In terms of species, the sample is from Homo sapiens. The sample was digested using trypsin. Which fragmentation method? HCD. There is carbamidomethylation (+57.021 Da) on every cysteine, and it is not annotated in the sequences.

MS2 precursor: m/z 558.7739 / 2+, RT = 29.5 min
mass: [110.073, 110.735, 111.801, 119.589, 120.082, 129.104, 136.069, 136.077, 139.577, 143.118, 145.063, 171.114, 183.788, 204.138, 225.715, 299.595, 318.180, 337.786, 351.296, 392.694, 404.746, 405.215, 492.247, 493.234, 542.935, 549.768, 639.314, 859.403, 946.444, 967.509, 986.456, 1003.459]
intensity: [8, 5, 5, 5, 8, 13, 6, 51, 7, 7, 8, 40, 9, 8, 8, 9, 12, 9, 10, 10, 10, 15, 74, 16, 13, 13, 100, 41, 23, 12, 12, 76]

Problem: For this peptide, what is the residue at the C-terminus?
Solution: K = lysine.

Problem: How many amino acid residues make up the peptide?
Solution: The peptide is 11 residues long.

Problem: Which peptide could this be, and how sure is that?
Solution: LGSGYFSSNGK
P(correct): 99%

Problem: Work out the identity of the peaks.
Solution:
y6: 639.314
y10: 1003.459
y5: 492.247
imm. Y: 136.077
y8: 859.403
b2: 171.114
y9: 946.444
y4: 405.215
y1-H2O: 129.104
prec-H2O++: 549.768
y3: 318.180
y7-H2O++: 392.694
y2: 204.138
imm. F: 120.082
int(GS): 145.063
a2: 143.118

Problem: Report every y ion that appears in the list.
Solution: y2, y3, y4, y5, y6, y8, y9 and y10.

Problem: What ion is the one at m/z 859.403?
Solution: m/z 859.403 = y8; the last 8 residues (GYFSSNGK), charge 1+.

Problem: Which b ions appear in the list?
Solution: b2.

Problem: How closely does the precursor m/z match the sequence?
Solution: Error +7.6 ppm vs. calculated m/z 558.7696.